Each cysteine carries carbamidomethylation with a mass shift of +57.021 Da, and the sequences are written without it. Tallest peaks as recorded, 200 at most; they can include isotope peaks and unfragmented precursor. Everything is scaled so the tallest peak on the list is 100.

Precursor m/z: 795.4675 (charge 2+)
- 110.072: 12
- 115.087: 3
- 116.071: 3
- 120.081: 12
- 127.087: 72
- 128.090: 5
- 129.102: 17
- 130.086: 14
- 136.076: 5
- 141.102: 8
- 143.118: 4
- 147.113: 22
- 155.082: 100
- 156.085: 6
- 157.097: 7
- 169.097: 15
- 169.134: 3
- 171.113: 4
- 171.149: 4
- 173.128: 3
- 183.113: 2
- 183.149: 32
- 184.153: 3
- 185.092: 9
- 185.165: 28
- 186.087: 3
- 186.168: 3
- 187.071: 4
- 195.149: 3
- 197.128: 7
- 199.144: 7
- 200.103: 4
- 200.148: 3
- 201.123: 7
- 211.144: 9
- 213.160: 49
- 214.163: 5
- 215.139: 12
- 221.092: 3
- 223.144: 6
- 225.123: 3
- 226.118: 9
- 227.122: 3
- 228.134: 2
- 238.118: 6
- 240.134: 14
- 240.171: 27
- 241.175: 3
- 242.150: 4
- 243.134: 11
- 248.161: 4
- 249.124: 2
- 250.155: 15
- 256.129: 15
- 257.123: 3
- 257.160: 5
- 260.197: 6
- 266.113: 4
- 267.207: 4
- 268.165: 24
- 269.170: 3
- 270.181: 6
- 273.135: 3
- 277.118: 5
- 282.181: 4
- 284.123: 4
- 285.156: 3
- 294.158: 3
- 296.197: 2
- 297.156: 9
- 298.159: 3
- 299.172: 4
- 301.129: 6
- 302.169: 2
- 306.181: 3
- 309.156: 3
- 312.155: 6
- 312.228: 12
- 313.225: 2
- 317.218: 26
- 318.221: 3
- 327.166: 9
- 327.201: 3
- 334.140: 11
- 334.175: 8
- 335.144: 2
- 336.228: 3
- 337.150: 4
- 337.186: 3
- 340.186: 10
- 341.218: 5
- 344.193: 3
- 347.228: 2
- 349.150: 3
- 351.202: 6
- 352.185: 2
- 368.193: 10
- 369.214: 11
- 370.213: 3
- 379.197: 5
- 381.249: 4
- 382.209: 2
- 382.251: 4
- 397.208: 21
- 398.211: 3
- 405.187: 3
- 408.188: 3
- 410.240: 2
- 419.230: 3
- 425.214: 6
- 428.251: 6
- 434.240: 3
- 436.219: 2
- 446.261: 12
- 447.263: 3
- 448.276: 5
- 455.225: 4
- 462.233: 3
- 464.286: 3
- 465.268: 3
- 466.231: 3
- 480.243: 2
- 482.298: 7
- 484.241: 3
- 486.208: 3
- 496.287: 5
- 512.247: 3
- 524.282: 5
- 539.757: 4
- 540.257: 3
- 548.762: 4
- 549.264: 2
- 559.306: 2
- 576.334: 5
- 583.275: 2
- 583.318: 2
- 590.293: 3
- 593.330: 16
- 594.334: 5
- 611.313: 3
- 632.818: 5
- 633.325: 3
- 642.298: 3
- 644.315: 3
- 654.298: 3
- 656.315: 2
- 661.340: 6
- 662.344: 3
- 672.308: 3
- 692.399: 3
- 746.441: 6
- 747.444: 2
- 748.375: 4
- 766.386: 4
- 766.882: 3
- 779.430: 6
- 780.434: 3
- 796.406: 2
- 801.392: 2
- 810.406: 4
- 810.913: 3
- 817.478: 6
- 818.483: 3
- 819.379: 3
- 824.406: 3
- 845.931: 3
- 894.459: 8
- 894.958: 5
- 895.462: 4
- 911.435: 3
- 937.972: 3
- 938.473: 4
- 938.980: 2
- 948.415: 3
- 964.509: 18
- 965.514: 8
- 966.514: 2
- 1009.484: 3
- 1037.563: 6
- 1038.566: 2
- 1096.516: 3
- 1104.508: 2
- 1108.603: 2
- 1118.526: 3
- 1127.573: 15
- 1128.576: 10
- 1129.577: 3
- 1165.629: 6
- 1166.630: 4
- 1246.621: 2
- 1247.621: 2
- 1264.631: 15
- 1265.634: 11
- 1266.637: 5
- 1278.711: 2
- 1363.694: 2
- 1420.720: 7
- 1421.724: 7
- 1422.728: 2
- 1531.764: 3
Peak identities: 129.102 is y1-H2O | 130.086 is y1-NH3 | 136.076 is Imm-Y | 147.113 is y1 | 185.165 is a2 | 186.168 is a2 13C | 195.149 is b2-H2O | 213.160 is b2 | 214.163 is b2 13C | 248.161 is y2 | 312.228 is b3 | 347.228 is y3 | 448.276 is y4 | 559.306 is y5-NH3 | 576.334 is y5 | 583.318 is y12(2+) | 746.441 is y7 | 747.444 is y7 13C | 817.478 is y8 | 818.483 is y8 13C | 1037.563 is y10 | 1038.566 is y10 13C | 1108.603 is y11 | 1165.629 is y12 | 1166.630 is y12 13C | 1278.711 is y13
ID: VLVLGAGYAGLQTVTK [99%]
Modified residues: none | Calculated mass: 1588.9188 Da | Explained intensity: 16% | Backbone bonds with an ion: 12 of 15 | Measured neutral mass: 1588.920 Da | Order not fixed by the main ion series: V1-L2, G7-Y8, G10-L11

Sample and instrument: Biological source: Staphylococcus aureus. Sample conditions: strain: SA191REV (sequence type 239); material: cells; medium: LB. Proteolysis was carried out with trypsin. The data come from Q Exactive HF.